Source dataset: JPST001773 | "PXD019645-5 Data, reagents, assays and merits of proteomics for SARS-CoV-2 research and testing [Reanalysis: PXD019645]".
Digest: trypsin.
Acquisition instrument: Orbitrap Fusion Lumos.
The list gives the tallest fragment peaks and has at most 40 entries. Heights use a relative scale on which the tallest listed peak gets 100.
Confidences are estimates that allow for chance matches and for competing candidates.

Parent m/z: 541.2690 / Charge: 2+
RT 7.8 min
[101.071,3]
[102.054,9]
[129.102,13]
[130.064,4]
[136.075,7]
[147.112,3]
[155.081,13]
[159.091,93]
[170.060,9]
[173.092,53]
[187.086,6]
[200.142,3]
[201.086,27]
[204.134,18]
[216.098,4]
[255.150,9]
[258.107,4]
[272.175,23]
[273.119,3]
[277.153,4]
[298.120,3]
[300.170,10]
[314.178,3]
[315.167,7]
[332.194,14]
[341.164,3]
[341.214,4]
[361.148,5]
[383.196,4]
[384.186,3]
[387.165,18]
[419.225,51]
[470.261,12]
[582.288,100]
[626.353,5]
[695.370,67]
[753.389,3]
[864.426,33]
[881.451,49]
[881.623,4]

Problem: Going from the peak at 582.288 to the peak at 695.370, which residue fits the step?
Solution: Gap 113.082: leucine or isoleucine (L/I), residue mass 113.084.

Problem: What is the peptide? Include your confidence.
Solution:
#1 AEWLYSQGK (99%)

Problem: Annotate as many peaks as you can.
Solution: y_5+ = 582.288; immonium W = 159.091; y_6+ = 695.370; a_2+ = 173.092; y_4+ = 419.225; y_7+ = 881.451; y_7-NH3+ = 864.426; b_2+ = 201.086; int(WL-CO) = 272.175; b_3+ = 387.165; y_2+ = 204.134; y_3+ = 332.194; y_1-H2O+ = 129.102; int(WL) = 300.170; immonium E = 102.054; immonium Y = 136.075; y_3-NH3+ = 315.167; int(LY) = 277.153; int(SQ) = 216.098; y_1+ = 147.112; int(SQG) = 273.119; immonium Q = 101.071